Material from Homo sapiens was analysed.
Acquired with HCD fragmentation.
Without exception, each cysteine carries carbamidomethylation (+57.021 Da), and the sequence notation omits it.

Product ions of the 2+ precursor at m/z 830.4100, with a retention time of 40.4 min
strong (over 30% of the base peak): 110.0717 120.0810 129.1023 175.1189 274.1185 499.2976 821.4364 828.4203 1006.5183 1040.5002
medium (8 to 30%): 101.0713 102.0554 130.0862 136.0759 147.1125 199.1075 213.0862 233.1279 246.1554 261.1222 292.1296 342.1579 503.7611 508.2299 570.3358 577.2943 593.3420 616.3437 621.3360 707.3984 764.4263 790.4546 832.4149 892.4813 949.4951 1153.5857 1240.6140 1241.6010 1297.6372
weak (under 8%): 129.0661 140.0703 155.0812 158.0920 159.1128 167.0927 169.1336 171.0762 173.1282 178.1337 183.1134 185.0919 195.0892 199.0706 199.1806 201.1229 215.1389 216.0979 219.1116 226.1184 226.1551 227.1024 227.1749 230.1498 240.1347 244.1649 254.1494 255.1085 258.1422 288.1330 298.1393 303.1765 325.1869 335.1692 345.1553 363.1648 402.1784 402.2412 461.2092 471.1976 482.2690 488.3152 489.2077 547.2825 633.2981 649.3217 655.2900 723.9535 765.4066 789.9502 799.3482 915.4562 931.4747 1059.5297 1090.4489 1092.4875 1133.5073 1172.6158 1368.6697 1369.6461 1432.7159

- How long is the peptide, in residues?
  Residues: 19.

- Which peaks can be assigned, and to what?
  120.08 → imm(F)
499.30 → y(5)
1006.52 → y(12)
175.12 → y(1)
274.12 → b(3)-H2O
821.44 → y(9)
110.07 → imm(H)
570.34 → y(6)
1153.59 → y(13)
949.50 → y(11)
1297.64 → y(15)
892.48 → y(10)
292.13 → b(3)
1240.61 → y(14)
707.40 → y(7)
246.16 → y(2)
503.76 → y(12)(2+)
577.29 → y(13)(2+)
101.07 → int(AG-CO)
216.10 → int(AGS)
167.09 → int(GH-CO)
345.16 → b(4)-H2O
482.27 → y(5)-NH3
649.32 → y(15)(2+)
363.16 → b(4)
226.12 → int(APG)
254.15 → int(PGV)
155.08 → int(PG)
219.11 → int(FA)
129.07 → int(AG)
489.21 → b(6)-H2O
1368.67 → y(16)
158.09 → y(1)-NH3
335.17 → a(4)
402.18 → b(5)-H2O
325.19 → int(APGV)
195.09 → int(GH)
402.24 → y(4)

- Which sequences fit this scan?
  GSFAGSFGGAGGHAPGVAR [90%]

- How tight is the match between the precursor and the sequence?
  The calculated value is m/z 830.4030, and the resulting error is +8.5 ppm.

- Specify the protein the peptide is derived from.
  Heterogeneous nuclear ribonucleoprotein M (HNRNPM, P52272), residues 632 to 650.

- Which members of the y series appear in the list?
  y1, y2, y4, y5, y6, y7, y9, y10, y11, y12, y13, y14, y15 and y16.